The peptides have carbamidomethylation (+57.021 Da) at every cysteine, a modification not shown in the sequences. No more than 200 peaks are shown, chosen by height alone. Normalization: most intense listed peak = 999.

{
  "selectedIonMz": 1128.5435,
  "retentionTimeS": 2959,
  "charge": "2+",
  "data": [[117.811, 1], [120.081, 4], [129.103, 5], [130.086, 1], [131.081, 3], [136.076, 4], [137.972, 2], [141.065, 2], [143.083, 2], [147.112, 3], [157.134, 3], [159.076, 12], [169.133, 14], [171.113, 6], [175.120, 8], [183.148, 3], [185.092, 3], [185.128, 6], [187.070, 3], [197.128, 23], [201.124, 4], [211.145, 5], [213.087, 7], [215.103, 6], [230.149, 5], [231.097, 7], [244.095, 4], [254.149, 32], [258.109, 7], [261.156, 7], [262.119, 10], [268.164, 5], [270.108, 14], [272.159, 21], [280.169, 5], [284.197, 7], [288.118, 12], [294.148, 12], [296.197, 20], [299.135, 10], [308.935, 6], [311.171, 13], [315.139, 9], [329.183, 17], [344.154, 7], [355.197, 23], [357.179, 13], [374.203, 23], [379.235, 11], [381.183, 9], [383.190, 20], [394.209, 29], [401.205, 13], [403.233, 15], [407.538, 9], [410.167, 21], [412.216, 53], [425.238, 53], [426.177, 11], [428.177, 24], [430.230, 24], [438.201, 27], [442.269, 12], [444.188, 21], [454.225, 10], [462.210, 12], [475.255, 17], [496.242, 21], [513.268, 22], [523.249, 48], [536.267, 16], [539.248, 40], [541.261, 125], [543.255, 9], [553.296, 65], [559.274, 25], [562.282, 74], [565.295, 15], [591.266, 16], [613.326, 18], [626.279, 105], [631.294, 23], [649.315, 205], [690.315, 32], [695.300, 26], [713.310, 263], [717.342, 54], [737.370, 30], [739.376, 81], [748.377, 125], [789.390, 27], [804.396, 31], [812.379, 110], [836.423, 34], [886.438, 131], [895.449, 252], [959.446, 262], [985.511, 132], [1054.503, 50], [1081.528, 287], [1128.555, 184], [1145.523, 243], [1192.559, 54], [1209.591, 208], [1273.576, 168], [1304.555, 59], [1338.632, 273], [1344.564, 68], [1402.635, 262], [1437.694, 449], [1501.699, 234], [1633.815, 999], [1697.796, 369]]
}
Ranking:
1) SALGTEPVVEQWFVSSTGSM(ox)K: 99%
Modified residues: oxidation on M20
Formula: C99H154N24O34S
Share of listed intensity explained: 80%
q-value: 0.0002
Peak labels: 120.081 = immonium F; 129.103 = y1-H2O; 130.086 = y1-NH3; 131.081 = a2; 141.065 = b2-H2O; 147.112 = y1; 159.076 = b2; 230.149 = y2-CH4SO; 254.149 = b3-H2O; 270.108 = internal-GTE-H2O; 272.159 = b3; 288.118 = internal-GTE; 294.148 = y2; 296.197 = internal-PVV; 311.171 = b4-H2O; 329.183 = b4; 357.179 = internal-VEQ; 374.203 = y4-CH4SO; 381.183 = y3; 401.205 = internal-LGTE; 412.216 = b5-H2O; 425.238 = internal-EPVV; 426.177 = internal-EQW-H2O; 430.230 = b5; 438.201 = y4; 444.188 = internal-EQW; 462.210 = internal-QWF; 539.248 = y5; 541.261 = b6-H2O; 543.255 = internal-VEQW; 553.296 = internal-PVVEQ; 559.274 = b6; 562.282 = y6-CH4SO; 626.279 = y6; 649.315 = y7-CH4SO; 695.300 = y7-H2O; 713.310 = y7; 737.370 = b8-H2O; 739.376 = internal-PVVEQW; 748.377 = y8-CH4SO; 812.379 = y8; 895.449 = y9-CH4SO; 959.446 = y9; 1081.528 = y10-CH4SO; 1145.523 = y10; 1209.591 = y11-CH4SO; 1273.576 = y11; 1338.632 = y12-CH4SO; 1402.635 = y12; 1437.694 = y13-CH4SO; 1501.699 = y13; 1633.815 = y15-CH4SO; 1697.796 = y15

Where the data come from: The sample is from Polytomella sp. SAG 198.80. Sample details: strain: SAG 198.80; material: cells; medium: HBP medium with butyrate (1 gC/L); time: exponential growth phase. The proteins were cleaved with trypsin. Recorded on Q Exactive HF.